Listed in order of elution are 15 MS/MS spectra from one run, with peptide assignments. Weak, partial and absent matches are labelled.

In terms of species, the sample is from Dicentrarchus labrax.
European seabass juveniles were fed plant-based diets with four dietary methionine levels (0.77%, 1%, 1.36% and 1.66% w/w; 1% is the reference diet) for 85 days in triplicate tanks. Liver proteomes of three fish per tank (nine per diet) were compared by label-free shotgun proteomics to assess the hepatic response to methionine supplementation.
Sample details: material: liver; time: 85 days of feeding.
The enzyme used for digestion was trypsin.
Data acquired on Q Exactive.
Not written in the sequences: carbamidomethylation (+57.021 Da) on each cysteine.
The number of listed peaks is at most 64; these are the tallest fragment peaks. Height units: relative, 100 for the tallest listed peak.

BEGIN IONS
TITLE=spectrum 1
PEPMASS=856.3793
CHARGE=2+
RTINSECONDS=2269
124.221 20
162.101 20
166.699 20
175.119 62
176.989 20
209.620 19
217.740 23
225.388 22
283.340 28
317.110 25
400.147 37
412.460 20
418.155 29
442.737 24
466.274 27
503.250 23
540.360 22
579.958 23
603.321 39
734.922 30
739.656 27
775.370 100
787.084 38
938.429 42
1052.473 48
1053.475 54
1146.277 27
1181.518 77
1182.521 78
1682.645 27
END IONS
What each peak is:
mz,ion
175.119,y1 +R
603.321,y5
775.370,y7 +GD
938.429,y8 +Y
1052.473,y9 +N
1181.518,y10 +E
418.155,b5
400.147,b5-H2O
317.110,int. DSN
1053.475,y9 M+1
1182.521,y10 M+1
Peptide: TGSGDIENYGDSNQVR [90%]
Modifications: none; Intensity explained: 56%; Order not fixed by the main ion series: T1-D5, G10-D11, S12-V15

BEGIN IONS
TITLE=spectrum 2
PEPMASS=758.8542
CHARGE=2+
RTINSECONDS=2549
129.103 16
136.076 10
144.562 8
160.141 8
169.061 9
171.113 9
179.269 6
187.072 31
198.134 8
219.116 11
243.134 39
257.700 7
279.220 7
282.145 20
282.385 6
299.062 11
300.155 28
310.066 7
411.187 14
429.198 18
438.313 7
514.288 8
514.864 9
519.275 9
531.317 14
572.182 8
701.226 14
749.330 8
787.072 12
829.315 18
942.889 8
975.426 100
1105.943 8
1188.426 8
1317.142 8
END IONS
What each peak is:
mz,ion
519.275,y4
749.330,y6 +DD
975.426,y8 +PE
187.072,b2 +EG
300.155,b3 +L
429.198,b4 +E
129.103,y1-H2O
169.061,b2-H2O
282.145,b3-H2O
411.187,b4-H2O
171.113,int. GL
243.134,int. LE
572.182,int. PEDDD
701.226,int. PEDDDE
Peptide: EGLELPEDDDEKK [99%]
Modifications: none; Intensity explained: 63%; Protein's organism: Dicentrarchus labrax; Order not fixed by the main ion series: E1-G2, P6-E7, D10-K13

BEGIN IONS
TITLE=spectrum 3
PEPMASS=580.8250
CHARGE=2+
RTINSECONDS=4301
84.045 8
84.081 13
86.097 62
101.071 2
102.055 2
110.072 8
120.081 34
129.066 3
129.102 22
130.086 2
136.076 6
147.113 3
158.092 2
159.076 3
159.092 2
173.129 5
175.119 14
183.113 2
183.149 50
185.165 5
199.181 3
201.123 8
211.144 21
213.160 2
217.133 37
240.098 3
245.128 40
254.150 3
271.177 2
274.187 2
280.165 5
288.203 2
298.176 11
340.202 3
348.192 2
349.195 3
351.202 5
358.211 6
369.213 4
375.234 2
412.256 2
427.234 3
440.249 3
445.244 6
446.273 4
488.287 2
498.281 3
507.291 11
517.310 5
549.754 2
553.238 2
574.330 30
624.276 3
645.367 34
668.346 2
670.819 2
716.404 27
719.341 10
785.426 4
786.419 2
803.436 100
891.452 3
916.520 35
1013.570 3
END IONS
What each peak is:
mz,ion
175.119,y1 +R
445.244,y4 +GVN
645.367,y6 +LS
916.520,y9 +SAL
245.128,b2 +ML
716.404,b7
158.092,y1-NH3
498.281,b5-H2O
217.133,a2
86.097,imm L/I
Peptide: MLSALLSGVNR [25%]

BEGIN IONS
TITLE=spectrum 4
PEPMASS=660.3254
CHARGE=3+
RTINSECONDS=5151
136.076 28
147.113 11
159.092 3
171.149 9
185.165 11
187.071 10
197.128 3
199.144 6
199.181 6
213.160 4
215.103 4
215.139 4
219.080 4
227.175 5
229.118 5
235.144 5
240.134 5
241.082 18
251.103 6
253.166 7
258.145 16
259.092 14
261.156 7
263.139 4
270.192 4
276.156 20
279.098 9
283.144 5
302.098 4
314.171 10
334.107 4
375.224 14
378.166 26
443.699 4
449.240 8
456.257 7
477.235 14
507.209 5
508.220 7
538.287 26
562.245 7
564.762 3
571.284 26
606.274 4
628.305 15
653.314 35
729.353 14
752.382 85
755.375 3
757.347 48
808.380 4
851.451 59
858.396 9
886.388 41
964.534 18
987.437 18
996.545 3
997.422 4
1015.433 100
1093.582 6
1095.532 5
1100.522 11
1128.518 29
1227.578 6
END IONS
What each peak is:
mz,ion
147.113,y1 +K
276.156,y2 +E
375.224,y3 +V
538.287,y4 +Y
653.314,y5 +D
752.382,y6 +V
851.451,y7 +V
964.534,y8 +L
1093.582,y9 +E
270.192,b2 +LR
456.257,b4 +GE
571.284,b5 +D
628.305,b6 +G
757.347,b7 +E
886.388,b8 +E
443.699,b8^2
1015.433,b9 +E
508.220,b9^2
1128.518,b10 +L
564.762,b10^2
1227.578,b11 +V
258.145,y2-H2O
253.166,b2-NH3
997.422,b9-H2O
729.353,a7
858.396,a8
987.437,a9
1100.522,a10
171.149,int. VV-CO
185.165,int. LV-CO
187.071,int. GE
199.144,int. VV
213.160,int. LV
215.103,int. VD
229.118,int. VE
235.144,int. YV-CO
241.082,int. EE-H2O
251.103,int. DY-CO
259.092,int. EE
263.139,int. YV
279.098,int. DY
302.098,int. GED
314.171,int. VVD
378.166,int. VDY
477.235,int. VVDY
507.209,int. DYVE
136.076,imm Y
Peptide: LRGEDGEEELVVDYVEK [99%]
Modifications: none; Intensity explained: 91%; Protein's organism: Dicentrarchus labrax; Order not fixed by the main ion series: L1-R2, G3-E4

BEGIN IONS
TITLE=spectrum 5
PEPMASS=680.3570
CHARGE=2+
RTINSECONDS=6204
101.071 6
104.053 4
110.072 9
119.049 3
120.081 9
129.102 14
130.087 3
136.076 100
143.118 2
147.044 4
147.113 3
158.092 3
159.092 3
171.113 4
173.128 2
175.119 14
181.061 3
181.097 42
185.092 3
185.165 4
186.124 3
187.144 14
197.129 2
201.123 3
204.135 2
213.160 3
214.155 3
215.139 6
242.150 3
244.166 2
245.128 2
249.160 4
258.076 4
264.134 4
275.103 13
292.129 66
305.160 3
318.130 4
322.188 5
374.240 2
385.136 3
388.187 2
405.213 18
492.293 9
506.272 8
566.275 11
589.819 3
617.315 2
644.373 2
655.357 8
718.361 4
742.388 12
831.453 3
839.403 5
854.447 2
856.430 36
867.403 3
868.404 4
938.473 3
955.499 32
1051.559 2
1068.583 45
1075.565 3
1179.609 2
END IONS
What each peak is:
mz,ion
175.119,y1 +R
322.188,y2 +F
492.293,y4 +GL
655.357,y5 +Y
742.388,y6 +S
856.430,y7 +N
955.499,y8 +V
1068.583,y9 +L
292.129,b2 +YQ
405.213,b3 +L
158.092,y1-NH3
305.160,y2-NH3
839.403,y7-NH3
938.473,y8-NH3
1051.559,y9-NH3
1179.609,y10-NH3
589.819,y10-H2O^2
275.103,b2-NH3
388.187,b3-NH3
264.134,a2
143.118,int. GL-CO
171.113,int. GL
185.165,int. LV-CO
213.160,int. LV
214.155,int. QL-CO
242.150,int. QL
101.071,imm Q
120.081,imm F
136.076,imm Y
Peptide: YQLVNSYGLFR [99%]
Modifications: none; Intensity explained: 69%; Protein's organism: Dicentrarchus labrax; Order not fixed by the main ion series: Y1-Q2, G8-L9

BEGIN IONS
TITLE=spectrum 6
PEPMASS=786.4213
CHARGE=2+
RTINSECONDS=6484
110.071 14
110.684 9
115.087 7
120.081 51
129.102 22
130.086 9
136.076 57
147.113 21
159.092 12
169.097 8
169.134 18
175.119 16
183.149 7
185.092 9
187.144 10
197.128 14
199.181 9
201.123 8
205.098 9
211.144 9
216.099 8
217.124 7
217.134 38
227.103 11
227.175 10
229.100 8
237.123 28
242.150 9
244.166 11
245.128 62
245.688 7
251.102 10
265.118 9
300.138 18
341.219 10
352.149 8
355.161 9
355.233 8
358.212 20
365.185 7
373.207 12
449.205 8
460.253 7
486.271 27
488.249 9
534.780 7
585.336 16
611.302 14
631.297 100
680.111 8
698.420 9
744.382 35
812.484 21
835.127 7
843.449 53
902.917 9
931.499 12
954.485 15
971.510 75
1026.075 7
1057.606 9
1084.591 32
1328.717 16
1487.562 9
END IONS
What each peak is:
mz,ion
175.119,y1 +R
631.297,y5
744.382,y6 +I
843.449,y7 +V
971.510,y8 +Q
1084.591,y9 +I
1328.717,y11 +PF
488.249,b5
954.485,y8-NH3
460.253,a5
341.219,int. IQV
358.212,int. PFI
486.271,int. PFIQ
585.336,int. PFIQV
698.420,int. PFIQVI
120.081,imm F
Peptide: SGVPFIQVIPCAQR [99%]
Modifications: only the fixed ones; Intensity explained: 43%; Protein's organism: Dicentrarchus labrax; Order not fixed by the main ion series: S1-V3, P4-F5, P10-Q13

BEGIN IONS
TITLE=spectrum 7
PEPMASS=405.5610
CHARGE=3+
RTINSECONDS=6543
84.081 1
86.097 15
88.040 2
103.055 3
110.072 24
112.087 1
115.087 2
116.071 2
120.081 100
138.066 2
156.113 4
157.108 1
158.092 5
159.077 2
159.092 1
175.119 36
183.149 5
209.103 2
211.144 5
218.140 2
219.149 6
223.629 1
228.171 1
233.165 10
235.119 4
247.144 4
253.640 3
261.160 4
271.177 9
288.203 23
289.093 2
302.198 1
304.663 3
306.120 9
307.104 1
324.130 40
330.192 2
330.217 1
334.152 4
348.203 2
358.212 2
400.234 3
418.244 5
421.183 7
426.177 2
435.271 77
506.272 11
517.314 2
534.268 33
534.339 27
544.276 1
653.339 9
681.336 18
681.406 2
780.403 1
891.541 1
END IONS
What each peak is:
mz,ion
175.119,y1 +R
288.203,y2 +L
435.271,y3 +F
218.140,y3^2
534.339,y4 +V
681.406,y5 +F
891.541,y7 +PL
324.130,b3 +DAH
421.183,b4 +P
534.268,b5 +L
681.336,b6 +F
780.403,b7 +V
157.108,y1-H2O
158.092,y1-NH3
271.177,y2-NH3
418.244,y3-NH3
517.314,y4-NH3
306.120,b3-H2O
88.040,a1
159.077,a2
506.272,a5
653.339,a6
183.149,int. PL-CO
209.103,int. AH
211.144,int. PL
219.149,int. FV-CO
233.165,int. LF-CO
235.119,int. HP
247.144,int. FV
261.160,int. LF
348.203,int. HPL
358.212,int. PLF
86.097,imm L/I
110.072,imm H
112.087,imm R-NH3
120.081,imm F
Peptide: DAHPLFVFLR [99%]
Modifications: none; Intensity explained: 92%; Protein's organism: Dicentrarchus labrax; Order not fixed by the main ion series: D1-H3

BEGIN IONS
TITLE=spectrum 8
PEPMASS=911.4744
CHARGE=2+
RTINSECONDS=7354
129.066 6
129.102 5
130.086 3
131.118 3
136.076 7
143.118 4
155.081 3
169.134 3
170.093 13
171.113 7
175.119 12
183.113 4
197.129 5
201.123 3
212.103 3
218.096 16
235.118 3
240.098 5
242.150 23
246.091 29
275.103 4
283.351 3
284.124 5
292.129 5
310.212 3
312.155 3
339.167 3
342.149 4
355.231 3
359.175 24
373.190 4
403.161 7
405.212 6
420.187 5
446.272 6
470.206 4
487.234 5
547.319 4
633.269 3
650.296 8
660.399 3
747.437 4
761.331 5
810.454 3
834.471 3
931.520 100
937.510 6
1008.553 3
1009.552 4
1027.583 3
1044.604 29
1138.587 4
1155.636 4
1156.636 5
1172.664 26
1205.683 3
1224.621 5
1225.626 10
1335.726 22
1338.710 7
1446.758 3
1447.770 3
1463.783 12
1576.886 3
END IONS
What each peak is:
mz,ion
175.119,y1 +R
446.272,y4 +SLA
547.319,y5 +T
660.399,y6 +L
747.437,y7 +S
834.471,y8 +S
931.520,y9 +P
1044.604,y10 +L
1172.664,y11 +Q
1335.726,y12 +Y
1463.783,y13 +Q
246.091,b2 +NM
359.175,b3 +L
487.234,b4 +Q
650.296,b5 +Y
1027.583,y10-NH3
1155.636,y11-NH3
1446.758,y13-NH3
342.149,b3-NH3
470.206,b4-NH3
633.269,b5-NH3
761.331,b6-NH3
218.096,a2
183.113,int. SL-H2O
201.123,int. SL
242.150,int. LQ
292.129,int. QY
373.190,int. MLQ
405.212,int. LQY
420.187,int. QYQ
136.076,imm Y
1156.636,y11-NH3 M+1
1447.770,y13-NH3 M+1
Peptide: NMLQYQLPSSLTSLAR [90%]
Modifications: none; Intensity explained: 74%; Protein's organism: Dicentrarchus labrax; Order not fixed by the main ion series: N1-M2, S13-A15

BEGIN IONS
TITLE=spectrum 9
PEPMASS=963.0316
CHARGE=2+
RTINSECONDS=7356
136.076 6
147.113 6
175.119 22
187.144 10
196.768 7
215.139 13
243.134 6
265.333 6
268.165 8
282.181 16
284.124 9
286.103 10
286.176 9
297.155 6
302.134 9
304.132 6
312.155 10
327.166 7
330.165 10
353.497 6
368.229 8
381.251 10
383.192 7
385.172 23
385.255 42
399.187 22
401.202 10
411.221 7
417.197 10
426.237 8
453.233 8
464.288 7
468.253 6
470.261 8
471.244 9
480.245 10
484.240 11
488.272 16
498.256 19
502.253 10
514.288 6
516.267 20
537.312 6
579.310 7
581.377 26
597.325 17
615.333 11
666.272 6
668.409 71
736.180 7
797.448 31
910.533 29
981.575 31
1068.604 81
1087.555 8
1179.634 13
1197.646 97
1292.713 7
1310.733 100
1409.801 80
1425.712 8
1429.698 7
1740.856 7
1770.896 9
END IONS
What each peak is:
mz,ion
175.119,y1 +R
385.255,y3 +PI
581.377,y5 +PV
668.409,y6 +S
797.448,y7 +E
910.533,y8 +L
981.575,y9 +A
1068.604,y10 +S
1197.646,y11 +E
1310.733,y12 +I
1409.801,y13 +V
215.139,b2 +LT
330.165,b3 +D
417.197,b4 +S
516.267,b5 +V
615.333,b6 +V
368.229,y3-NH3
1179.634,y11-H2O
1292.713,y12-H2O
312.155,b3-H2O
399.187,b4-H2O
498.256,b5-H2O
597.325,b6-H2O
187.144,a2
488.272,a5
243.134,int. IE
268.165,int. SVV-H2O
284.124,int. DSV-H2O
286.176,int. SVV
302.134,int. DSV
401.202,int. DSVV
Peptide: LTDSVVIESALESPVPIR [99%]
Modifications: none; Intensity explained: 76%; Order not fixed by the main ion series: L1-T2, P14-V15, P16-I17

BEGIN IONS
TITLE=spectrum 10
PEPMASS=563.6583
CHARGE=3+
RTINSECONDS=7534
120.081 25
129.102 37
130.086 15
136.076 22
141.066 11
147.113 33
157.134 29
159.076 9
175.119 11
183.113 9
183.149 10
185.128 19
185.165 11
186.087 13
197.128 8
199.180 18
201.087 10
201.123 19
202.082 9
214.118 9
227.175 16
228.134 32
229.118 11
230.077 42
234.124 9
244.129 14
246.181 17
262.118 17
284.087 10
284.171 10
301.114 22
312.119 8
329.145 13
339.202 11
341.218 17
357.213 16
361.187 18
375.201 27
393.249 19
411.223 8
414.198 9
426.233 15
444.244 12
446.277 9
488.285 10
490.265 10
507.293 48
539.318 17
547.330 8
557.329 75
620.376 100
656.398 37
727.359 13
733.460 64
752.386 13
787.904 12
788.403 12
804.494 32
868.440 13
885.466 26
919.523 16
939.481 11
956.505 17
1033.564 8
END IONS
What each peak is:
mz,ion
147.113,y1 +K
246.181,y2 +V
393.249,y3 +F
197.128,y3^2
507.293,y4 +N
620.376,y5 +L
733.460,y6 +L
804.494,y7 +A
919.523,y8 +D
1033.564,y9 +N
244.129,b2 +KD
357.213,b3 +L
444.244,b4 +S
557.329,b5 +L
656.398,b6 +V
885.466,b8 +ND
956.505,b9 +A
129.102,y1-H2O
130.086,y1-NH3
490.265,y4-NH3
339.202,b3-H2O
426.233,b4-H2O
539.318,b5-H2O
868.440,b8-NH3
939.481,b9-NH3
157.134,int. AL-CO
183.113,int. LS-H2O
185.128,int. AL
199.180,int. LL-CO
201.123,int. LS
202.082,int. ND-CO
214.118,int. VN
227.175,int. LL
228.134,int. LN
229.118,int. DL
230.077,int. ND
234.124,int. NF-CO
262.118,int. NF
301.114,int. NDA
329.145,int. VND
341.218,int. LLN
361.187,int. NFV
375.201,int. LNF
414.198,int. NDAL
488.285,int. LLNF
120.081,imm F
Peptide: KDLSLVNDALLNFVK [99%]
Modifications: none; Intensity explained: 84%; Protein's organism: Dicentrarchus labrax; Order not fixed by the main ion series: K1-D2

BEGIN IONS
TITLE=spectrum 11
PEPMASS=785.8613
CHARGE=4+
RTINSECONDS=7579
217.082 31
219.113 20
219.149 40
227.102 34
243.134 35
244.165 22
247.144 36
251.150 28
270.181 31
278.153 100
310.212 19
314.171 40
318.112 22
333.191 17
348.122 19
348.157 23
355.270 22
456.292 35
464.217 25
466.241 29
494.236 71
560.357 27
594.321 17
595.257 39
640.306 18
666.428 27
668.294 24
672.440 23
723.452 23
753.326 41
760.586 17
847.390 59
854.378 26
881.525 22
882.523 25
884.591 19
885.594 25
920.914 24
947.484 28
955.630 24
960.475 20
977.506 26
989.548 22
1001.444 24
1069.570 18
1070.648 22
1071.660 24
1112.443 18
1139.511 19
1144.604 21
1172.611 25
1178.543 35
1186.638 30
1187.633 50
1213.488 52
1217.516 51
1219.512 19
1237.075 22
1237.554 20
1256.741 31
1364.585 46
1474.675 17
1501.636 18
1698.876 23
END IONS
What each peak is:
mz,ion
278.153,y2 +MK
464.217,y4 +AD
595.257,y5 +M
753.326,y7 +SA
854.378,y8 +T
1001.444,y9 +F
1217.516,y11 +SE
1364.585,y12 +F
1501.636,y13 +H
920.914,y16^2 +PEL
1237.075,y21^2
668.294,b7
977.506,b10 +PLV
1474.675,y26-H2O^2
640.306,a7
310.212,int. PLV
318.112,int. MAD
Peptide: SSGDLAHPLVYCPELHFSEFTSAMADMK [90%]
Modifications: only the fixed ones; Intensity explained: 29%; Order not fixed by the main ion series: S1-H7, P8-V10, Y11-C12, P13-L15, S18-E19, S22-A23, A25-D26, M27-K28

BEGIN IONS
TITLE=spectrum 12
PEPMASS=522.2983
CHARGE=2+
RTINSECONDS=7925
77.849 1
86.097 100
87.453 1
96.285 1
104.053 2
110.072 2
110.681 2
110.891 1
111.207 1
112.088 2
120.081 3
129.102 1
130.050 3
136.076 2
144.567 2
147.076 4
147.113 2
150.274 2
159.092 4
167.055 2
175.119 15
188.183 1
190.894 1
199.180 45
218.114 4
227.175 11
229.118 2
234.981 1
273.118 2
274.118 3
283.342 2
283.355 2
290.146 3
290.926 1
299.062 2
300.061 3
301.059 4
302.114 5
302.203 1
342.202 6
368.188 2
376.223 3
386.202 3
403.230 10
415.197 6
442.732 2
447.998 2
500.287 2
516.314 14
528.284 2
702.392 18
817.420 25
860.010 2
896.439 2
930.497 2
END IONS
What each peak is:
mz,ion
175.119,y1 +R
290.146,y2 +D
403.230,y3 +L
516.314,y4 +L
702.392,y5 +W
817.420,y6 +D
930.497,y7 +L
227.175,b2 +LL
342.202,b3 +D
528.284,b4 +W
273.118,y2-NH3
386.202,y3-NH3
199.180,a2
500.287,a4
229.118,int. LD
274.118,int. DW-CO
302.114,int. DW
415.197,int. LDW
86.097,imm L/I
112.088,imm R-NH3
159.092,imm W
Peptide: LLDWLLDR [99%]
Modifications: none; Intensity explained: 80%; Protein's organism: Dicentrarchus labrax; Order not fixed by the main ion series: none

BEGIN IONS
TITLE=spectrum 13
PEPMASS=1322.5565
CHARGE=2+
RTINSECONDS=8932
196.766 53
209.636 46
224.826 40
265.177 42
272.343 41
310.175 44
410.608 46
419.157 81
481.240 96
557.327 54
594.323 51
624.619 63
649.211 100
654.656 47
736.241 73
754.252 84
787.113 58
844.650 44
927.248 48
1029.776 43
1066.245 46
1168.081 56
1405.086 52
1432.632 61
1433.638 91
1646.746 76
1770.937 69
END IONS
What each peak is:
mz,ion
310.175,y2 +YK
481.240,y4 +GN
594.323,y5 +I
1432.632,y12
754.252,b7
419.157,b4-H2O
649.211,b6-H2O
736.241,b7-H2O
1433.638,y12 M+1
Peptide: [+42.0106]-SGSYDDSMIDVSSDSFWEIGNYK [90%]
Modifications: acetylation on the N-terminus; Intensity explained: 42%; Protein's organism: Dicentrarchus labrax; Order not fixed by the main ion series: S1-S7, M8-V11, S12-E18, G20-N21, Y22-K23

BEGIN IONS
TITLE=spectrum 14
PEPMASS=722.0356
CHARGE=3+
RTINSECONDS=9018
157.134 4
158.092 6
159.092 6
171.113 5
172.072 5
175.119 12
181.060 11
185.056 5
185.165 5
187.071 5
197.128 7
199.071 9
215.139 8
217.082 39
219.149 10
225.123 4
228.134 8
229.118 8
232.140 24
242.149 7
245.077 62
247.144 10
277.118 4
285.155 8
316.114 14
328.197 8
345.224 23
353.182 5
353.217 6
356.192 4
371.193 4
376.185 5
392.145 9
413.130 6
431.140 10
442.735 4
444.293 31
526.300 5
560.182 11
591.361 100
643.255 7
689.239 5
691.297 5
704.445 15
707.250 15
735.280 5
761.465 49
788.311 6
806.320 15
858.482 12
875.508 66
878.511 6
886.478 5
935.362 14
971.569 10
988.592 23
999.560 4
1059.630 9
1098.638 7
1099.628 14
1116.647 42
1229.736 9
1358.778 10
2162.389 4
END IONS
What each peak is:
mz,ion
175.119,y1 +R
232.140,y2 +G
345.224,y3 +L
444.293,y4 +V
591.361,y5 +F
704.445,y6 +I
761.465,y7 +G
875.508,y8 +N
988.592,y9 +L
1059.630,y10 +A
1116.647,y11 +G
1229.736,y12 +I
1358.778,y13 +E
245.077,b2 +DE
316.114,b3 +A
431.140,b4 +D
560.182,b5 +E
707.250,b6 +F
806.320,b7 +V
935.362,b8 +E
158.092,y1-NH3
328.197,y3-NH3
858.482,y8-NH3
971.569,y9-NH3
1099.628,y11-NH3
413.130,b4-H2O
689.239,b6-H2O
788.311,b7-H2O
217.082,a2
171.113,int. IG
172.072,int. NG
187.071,int. AD
219.149,int. FV-CO
228.134,int. LN
229.118,int. VE
242.149,int. IGA
247.144,int. FV
277.118,int. EF
285.155,int. LNG
356.192,int. GALN
371.193,int. EIGA
376.185,int. EFV
392.145,int. DEF
Peptide: DEADEFVEIGALNGIFVLGR [99%]
Modifications: none; Intensity explained: 86%; Order not fixed by the main ion series: D1-E2

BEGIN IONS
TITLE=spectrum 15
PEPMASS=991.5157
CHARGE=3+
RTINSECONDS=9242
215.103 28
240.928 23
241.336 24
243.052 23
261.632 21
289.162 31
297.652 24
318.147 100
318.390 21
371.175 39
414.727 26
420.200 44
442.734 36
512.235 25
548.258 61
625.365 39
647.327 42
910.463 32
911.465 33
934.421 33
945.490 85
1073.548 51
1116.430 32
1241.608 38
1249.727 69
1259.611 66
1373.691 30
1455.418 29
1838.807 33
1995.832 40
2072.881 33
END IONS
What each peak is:
mz,ion
289.162,y2 +NR
420.200,y3 +M
548.258,y4 +Q
647.327,y5 +V
945.490,y8 +GQL
1073.548,y9 +Q
371.175,b3 +CPL
910.463,b8
1241.608,b11-H2O
911.465,b8 M+1
Peptide: CPLPSELLTFTELVLDAQGQLVQMNR [90%]
Modifications: only the fixed ones; Intensity explained: 38%; Protein's organism: Dicentrarchus labrax; Order not fixed by the main ion series: C1-L3, P4-L8, T9-A17, G19-L21, N25-R26